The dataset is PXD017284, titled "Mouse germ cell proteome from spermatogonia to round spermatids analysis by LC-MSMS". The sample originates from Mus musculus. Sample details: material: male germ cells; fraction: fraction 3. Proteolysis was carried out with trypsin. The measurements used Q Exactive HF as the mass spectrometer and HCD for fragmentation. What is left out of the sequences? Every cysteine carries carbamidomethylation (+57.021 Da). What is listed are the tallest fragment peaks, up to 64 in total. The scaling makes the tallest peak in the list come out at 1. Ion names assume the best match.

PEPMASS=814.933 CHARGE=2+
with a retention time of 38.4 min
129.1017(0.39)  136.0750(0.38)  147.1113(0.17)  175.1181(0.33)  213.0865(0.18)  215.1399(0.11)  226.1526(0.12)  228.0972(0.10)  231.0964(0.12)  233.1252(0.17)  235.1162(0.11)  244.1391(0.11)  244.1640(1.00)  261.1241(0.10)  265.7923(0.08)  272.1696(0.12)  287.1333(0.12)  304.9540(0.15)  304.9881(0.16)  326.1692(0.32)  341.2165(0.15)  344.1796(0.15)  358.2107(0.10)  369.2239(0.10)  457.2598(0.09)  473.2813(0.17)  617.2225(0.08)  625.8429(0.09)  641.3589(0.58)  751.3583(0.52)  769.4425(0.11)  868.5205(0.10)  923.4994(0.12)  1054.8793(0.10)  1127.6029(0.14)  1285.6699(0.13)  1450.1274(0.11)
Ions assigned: y1+ at 147.1113 | y2+ at 244.1640 | y3+ at 358.2107 | y6+ at 641.3589 | y7+ at 769.4425 | y8+ at 868.5205 | y10+ at 1127.6029 | y12+ at 1285.6699 | b2+ at 231.0964 | b3+ at 344.1796 | y1-H2O+ at 129.1017 | y2-H2O+ at 226.1526 | b2-H2O+ at 213.0865 | b3-H2O+ at 326.1692 | internal TI at 215.1399 | internal SAQ at 287.1333
Peptide matches:
1. ETISAQMVKPSVNPK (prob. 99%)
Chemical formula: C70H121N19O23S
Cleavages seen: 9 of 14
Source protein: Histone-lysine N-methyltransferase, H3 lysine-36 specific (Nsd1, O88491)
Protein's organism: Mus musculus